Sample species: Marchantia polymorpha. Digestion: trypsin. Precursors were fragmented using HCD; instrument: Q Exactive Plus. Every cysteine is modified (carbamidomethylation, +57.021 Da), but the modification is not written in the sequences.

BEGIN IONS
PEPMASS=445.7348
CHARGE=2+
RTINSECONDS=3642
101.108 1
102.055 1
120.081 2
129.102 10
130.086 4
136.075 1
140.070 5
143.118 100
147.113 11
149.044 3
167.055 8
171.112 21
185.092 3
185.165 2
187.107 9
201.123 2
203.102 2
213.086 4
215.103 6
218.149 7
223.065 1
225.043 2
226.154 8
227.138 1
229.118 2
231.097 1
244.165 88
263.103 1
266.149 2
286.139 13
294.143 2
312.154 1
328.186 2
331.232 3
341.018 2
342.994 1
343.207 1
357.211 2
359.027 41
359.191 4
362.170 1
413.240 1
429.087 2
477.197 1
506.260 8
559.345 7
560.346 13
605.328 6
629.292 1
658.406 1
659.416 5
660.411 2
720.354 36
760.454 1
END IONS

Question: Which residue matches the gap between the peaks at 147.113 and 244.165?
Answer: The separation is 97.052, consistent with proline (P) at residue mass 97.053.

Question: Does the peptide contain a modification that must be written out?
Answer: No, there is none to report.

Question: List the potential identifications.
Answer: GIDVFDPK
Posterior probability: 99%

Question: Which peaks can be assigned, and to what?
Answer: 101.108 imm K, 120.081 imm F, 129.102 y_1-H2O, 130.086 y_1-NH3, 143.118 a_2, 147.113 y_1, 171.112 b_2, 185.092 int DP-CO, 187.107 int DV-CO, 201.123 int ID-CO, 213.086 int DP, 215.103 int DV, 226.154 y_2-H2O, 227.138 y_2-NH3, 229.118 int ID, 244.165 y_2, 263.103 int FD, 286.139 b_3, 328.186 int IDV, 359.191 y_3, 362.170 int DVF, 477.197 int DVFD, 506.260 y_4, 605.328 y_5, 629.292 b_6-H2O, 720.354 y_6

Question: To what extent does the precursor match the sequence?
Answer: The theoretical value, m/z 445.7345, yields a relative error of +0.6 ppm.